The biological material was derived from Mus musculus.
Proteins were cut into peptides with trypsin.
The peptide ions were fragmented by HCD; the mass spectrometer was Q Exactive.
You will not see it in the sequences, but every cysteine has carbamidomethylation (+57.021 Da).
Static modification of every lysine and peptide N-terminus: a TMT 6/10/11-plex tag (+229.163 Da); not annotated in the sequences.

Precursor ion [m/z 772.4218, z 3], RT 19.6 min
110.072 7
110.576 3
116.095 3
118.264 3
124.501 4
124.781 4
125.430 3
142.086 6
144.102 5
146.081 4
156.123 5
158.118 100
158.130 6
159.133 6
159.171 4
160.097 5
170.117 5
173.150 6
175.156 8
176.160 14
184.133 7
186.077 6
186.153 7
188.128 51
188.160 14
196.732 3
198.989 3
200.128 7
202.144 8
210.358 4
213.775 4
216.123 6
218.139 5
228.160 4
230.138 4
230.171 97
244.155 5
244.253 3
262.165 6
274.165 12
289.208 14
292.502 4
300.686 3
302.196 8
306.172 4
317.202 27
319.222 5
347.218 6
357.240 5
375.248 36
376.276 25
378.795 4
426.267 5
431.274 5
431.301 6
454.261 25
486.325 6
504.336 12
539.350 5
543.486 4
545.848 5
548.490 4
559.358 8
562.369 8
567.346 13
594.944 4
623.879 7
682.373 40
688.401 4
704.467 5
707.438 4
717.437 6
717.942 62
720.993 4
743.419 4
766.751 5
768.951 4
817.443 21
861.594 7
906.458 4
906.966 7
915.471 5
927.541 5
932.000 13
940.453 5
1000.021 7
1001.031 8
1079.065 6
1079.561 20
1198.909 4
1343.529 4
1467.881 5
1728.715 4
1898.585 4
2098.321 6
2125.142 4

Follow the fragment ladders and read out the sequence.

Given a precursor m/z of 772.4218 and a charge of 3+, the neutral mass equals 2314.244 Da.

Start at 19.018 (water plus a proton) and follow the y series from the C-terminus:
y1 376.276: +357.258 = K(+229.16)
y2 504.336: +128.060 = Q
y3 861.594: +357.258 = K(+229.16)
Spacing between the final y ion and MH+: 1453.66 = a gap, left open

b series, N-terminal residue first, counted from a proton (1.007):
b1 317.202: +316.195 = S with the terminal +229.16
b2 454.261: +137.059 = H
b3 567.346: +113.085 = L/I
b4 682.373: +115.027 = D
b6 940.453: +258.080 = perhaps E + E

The complement of y 861.594 lies 514.21 from b 940.453: a gap, left open

The steps fix SHLD<258.080><514.21>KQK, where a mass stands for residues that they leave open. Leu and Ile weigh the same, so both are written L.

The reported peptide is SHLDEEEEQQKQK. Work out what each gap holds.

EE weighs 258.085, for the gap of 258.080.
EEQQ weighs 514.202, for the gap of 514.21.
Total: 2314.237 Da calculated, 2314.244 Da from the precursor.

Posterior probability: 99%
Assignments: 376.276 (y1); 504.336 (y2); 861.594 (y3); 431.301 (y3²⁺); 559.358 (y5²⁺); 623.879 (y6²⁺); 688.401 (y7²⁺); 817.443 (y9²⁺); 1000.021 (y12²⁺); 317.202 (b1); 454.261 (b2); 567.346 (b3); 682.373 (b4); 940.453 (b6); 906.458 (b11²⁺); 486.325 (y2-H2O); 244.155 (y2-NH3²⁺); 289.208 (a1); 426.267 (a2); 539.350 (a3); 766.751 (parent-NH3³⁺); 110.072 (immonium H); 230.171 (whole tag); 906.966 (b11²⁺ iso1)